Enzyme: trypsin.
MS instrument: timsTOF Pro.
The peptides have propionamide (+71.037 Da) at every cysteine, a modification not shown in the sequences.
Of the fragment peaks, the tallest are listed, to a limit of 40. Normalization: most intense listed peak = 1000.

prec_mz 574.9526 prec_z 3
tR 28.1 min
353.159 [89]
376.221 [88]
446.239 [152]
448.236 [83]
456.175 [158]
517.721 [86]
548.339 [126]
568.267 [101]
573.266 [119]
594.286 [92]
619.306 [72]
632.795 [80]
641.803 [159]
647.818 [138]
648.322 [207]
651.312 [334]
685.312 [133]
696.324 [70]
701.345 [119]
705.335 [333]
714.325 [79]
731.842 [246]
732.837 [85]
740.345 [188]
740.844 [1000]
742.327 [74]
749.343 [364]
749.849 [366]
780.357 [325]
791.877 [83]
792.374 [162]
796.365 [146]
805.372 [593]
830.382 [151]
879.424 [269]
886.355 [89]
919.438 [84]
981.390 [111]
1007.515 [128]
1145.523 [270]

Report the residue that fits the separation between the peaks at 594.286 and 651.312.
Difference 57.026, in line with glycine (G) (residue mass 57.021).

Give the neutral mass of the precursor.
1721.836 Da, the result of (m/z minus 1.00728) times 3.

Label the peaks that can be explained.
376.221 is y3+; 594.286 is y5+; 619.306 is y11++; 647.818 is y12++; 648.322 is y12++ isotope; 651.312 is y6+; 696.324 is y13-H2O++; 705.335 is y13++; 731.842 is y14-H2O++; 740.844 is y14++; 780.357 is y7+; 796.365 is y15-H2O++; 805.372 is y15++; 879.424 is y8+; 1007.515 is y9+

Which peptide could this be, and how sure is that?
LEADGTEKVEGSMTQK 0.99

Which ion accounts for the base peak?
The signal at m/z 740.844 is annotated y14++: the last 14 residues (ADGTEKVEGSMTQK), charge 2+.